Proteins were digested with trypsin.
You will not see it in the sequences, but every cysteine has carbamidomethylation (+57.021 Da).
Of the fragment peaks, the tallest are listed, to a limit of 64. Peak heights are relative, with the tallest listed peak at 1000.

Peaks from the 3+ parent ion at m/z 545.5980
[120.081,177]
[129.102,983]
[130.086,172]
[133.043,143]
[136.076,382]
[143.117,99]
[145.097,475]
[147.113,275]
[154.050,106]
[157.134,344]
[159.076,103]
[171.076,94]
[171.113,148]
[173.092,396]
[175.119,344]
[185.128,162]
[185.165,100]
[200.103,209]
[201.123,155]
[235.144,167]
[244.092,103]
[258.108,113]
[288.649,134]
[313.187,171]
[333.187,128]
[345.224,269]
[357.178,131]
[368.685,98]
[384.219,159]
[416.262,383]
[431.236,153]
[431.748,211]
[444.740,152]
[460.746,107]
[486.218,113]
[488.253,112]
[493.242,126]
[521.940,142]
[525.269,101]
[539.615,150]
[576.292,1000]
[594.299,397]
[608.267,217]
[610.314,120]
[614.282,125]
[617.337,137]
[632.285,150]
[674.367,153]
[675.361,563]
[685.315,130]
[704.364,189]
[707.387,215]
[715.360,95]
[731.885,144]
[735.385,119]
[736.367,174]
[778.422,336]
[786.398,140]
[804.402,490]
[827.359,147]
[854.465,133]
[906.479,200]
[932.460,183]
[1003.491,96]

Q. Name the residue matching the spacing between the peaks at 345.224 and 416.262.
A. A residue mass of 71.037, that of alanine (A), matches the observed gap of 71.038.

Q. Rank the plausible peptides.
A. TATTEQAQEVCAGIR (confidence 0.99)

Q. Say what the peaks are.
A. imm(C(cam)) = 133.043; a2 = 145.097; b2 = 173.092; y1 = 175.119; y5^2 = 288.649; y3 = 345.224; b4-18 = 357.178; y4 = 416.262; b5-18 = 486.218; y9-18^2 = 493.242; y5 = 576.292; b6-18 = 614.282; b6 = 632.285; y6 = 675.361; b7-18 = 685.315; y7-18 = 786.398; y7 = 804.402; y8 = 932.460; y9 = 1003.491

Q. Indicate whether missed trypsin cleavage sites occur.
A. None were missed.

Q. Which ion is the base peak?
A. The ion y5 accounts for m/z 576.292: the last 5 residues (CAGIR), charge 1+.

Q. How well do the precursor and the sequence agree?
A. m/z (calc) = 545.5983; error = -0.5 ppm.